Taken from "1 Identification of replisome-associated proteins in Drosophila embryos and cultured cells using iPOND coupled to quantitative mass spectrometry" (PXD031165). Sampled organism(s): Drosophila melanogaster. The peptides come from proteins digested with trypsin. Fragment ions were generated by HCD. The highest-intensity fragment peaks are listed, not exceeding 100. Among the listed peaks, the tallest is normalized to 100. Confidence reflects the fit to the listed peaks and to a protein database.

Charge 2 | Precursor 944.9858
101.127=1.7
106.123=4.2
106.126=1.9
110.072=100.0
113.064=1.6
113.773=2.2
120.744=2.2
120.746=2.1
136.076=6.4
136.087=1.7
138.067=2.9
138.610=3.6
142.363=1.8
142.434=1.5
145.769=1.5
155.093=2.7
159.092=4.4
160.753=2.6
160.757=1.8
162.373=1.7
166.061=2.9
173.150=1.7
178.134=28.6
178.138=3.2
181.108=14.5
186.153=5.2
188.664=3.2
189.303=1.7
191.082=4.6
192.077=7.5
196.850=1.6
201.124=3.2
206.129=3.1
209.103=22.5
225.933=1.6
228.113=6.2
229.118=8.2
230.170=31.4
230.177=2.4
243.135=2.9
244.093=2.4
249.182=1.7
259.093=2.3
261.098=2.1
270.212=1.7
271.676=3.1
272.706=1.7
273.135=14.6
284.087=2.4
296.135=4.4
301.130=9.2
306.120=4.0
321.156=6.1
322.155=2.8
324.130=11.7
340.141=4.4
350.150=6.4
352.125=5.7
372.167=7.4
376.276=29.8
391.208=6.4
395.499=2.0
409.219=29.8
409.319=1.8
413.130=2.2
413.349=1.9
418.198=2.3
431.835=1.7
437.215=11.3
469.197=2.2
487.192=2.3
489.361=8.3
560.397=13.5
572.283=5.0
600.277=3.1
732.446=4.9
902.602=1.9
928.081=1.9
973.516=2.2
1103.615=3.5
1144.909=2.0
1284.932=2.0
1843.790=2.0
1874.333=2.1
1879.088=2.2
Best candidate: IDAHYWLEEGDALK[+229.1629]
Probability correct: 99%
Chemical formula: C84[13C]4H130N19[15N]O26 | Theoretical neutral mass: 1887.9570 Da | Mass error: +0.0 ppm | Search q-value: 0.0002 | Residues whose order the peaks leave open: I1-D2, A3-H4, L7-E9, G10-D11
Fragment assignments: 110.072 Imm-H, 136.076 Imm-Y, 159.092 Imm-W, 201.124 a2+, 229.118 b2+, 230.170 cleaved tag, 244.093 GDA internal, 324.130 DAH internal, 372.167 AHY internal, 376.276 y1+, 409.219 a4+, 437.215 b4+, 487.192 DAHY internal, 489.361 y2+, 560.397 y3+, 572.283 a5+, 600.277 b5+, 732.446 y5+, 1103.615 y8+